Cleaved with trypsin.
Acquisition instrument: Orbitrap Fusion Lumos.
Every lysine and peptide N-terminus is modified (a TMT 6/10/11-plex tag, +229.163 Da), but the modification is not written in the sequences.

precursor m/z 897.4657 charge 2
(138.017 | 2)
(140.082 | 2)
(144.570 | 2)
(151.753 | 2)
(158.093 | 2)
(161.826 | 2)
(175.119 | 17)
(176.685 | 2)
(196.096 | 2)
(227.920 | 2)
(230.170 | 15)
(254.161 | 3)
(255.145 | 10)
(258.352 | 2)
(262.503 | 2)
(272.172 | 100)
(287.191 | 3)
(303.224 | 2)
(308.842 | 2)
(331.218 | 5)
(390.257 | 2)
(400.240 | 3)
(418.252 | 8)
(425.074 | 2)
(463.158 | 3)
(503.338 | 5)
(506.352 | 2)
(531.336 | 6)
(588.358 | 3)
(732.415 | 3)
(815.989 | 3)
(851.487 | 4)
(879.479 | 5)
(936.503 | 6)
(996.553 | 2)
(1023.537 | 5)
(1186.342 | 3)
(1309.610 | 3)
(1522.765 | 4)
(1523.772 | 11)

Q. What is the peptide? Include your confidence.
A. TSLGSGFGSPSVTDPR - very strong, 99%

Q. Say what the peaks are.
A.
ion	m/z
y1	175.119
y2	272.172
b1	331.218
b2	418.252
b3	531.336
b4	588.358
b6	732.415
b7	879.479
b8	936.503
b9	1023.537
b14	1522.765
y1-NH3	158.093
y2-H2O	254.161
y2-NH3	255.145
b2-H2O	400.240
a1	303.224
a2	390.257
a3	503.338
a7	851.487
cleaved tag	230.170

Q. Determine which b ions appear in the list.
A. b1, b2, b3, b4, b6, b7, b8, b9 and b14.

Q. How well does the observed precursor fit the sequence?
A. Taking 897.4652 as the calculated m/z, the error equals +0.6 ppm.

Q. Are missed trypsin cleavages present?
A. No, none.

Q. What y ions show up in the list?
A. y1 and y2.